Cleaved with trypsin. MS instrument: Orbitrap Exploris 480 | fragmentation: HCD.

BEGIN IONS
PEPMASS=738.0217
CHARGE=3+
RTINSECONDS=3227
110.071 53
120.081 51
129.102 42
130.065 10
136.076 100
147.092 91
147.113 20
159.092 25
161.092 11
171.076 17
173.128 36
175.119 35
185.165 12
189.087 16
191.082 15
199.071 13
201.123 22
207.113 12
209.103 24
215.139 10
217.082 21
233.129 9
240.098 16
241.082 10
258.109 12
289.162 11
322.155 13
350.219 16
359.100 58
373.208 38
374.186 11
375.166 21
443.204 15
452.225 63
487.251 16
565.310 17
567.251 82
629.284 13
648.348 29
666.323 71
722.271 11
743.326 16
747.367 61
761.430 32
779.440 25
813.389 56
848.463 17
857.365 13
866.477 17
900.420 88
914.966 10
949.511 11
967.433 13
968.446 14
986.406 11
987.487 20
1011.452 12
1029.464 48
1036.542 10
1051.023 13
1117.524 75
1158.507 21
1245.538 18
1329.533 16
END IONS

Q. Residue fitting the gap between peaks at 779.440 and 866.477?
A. The difference is 87.037, which corresponds to serine (S), residue mass 87.032.

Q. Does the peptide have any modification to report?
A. No reportable modification.

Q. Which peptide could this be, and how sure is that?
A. LVHSGATISTSEESFVDYNR - firm

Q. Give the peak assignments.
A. y1 +R 175.119, y2 +N 289.162, y3 +Y 452.225, y4 +D 567.251, y5 +V 666.323, y6 +F 813.389, y7 +S 900.420, y8 +E 1029.464, y9 +E 1158.507, y10 +S 1245.538, b3 +LVH 350.219, b6 +SGA 565.310, b8 +TI 779.440, b9 +S 866.477, y8-H2O 1011.452, b7-H2O 648.348, b8-H2O 761.430, b9-H2O 848.463, b10-H2O 949.511, b11-H2O 1036.542, a2 185.165, internal-ST-CO 161.092, internal-ST-H2O 171.076, internal-IS-CO 173.128, internal-ST 189.087, internal-SE-H2O 199.071, internal-IS 201.123, internal-TI 215.139, internal-SE 217.082, internal-ATIS 373.208, immonium H 110.071, immonium F 120.081, immonium Y 136.076